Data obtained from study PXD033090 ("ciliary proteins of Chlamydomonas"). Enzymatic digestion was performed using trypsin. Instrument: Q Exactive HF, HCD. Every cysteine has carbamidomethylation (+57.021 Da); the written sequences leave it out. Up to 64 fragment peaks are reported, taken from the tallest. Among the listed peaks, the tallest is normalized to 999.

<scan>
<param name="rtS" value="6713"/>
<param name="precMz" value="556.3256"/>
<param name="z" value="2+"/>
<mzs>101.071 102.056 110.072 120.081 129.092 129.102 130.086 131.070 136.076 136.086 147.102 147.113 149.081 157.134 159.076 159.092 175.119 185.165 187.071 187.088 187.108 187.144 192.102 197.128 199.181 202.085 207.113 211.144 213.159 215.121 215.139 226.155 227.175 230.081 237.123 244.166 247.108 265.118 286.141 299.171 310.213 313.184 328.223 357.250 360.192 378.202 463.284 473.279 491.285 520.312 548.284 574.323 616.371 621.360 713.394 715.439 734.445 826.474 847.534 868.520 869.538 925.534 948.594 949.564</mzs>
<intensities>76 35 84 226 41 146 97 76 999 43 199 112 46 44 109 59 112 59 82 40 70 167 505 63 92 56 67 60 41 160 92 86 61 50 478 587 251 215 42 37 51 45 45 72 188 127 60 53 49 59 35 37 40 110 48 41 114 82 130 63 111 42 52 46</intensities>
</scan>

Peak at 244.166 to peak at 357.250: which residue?
The spacing comes out at 113.084. That corresponds to leucine or isoleucine (L/I), residue mass 113.084.

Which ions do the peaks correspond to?
129.102: y1-H2O, 130.086: y1-NH3, 136.076: imm(Y), 147.113: y1, 187.144: int TL-CO, 197.128: int TL-H2O, 199.181: int LL-CO, 211.144: int LP, 215.139: int TL, 226.155: y2-H2O, 227.175: int LL, 237.123: a2, 244.166: y2, 247.108: b2-H2O, 265.118: b2, 310.213: int TLL-H2O, 328.223: int TLL, 357.250: y3, 360.192: b3-H2O, 378.202: b3, 473.279: b4-H2O, 491.285: b4, 520.312: y4, 574.323: b5-H2O, 621.360: y5, 734.445: y6, 847.534: y7

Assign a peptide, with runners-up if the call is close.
{"YTLLTYLPK": "firm"}

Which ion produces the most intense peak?
The identity of the m/z 136.076 peak is imm(Y): the immonium ion of tyrosine.

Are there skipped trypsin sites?
Missed cleavages: none.

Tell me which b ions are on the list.
b2, b3 and b4.

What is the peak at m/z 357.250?
You are looking at y3 at m/z 357.250, which corresponds to the last 3 residues (LPK), charge 1+.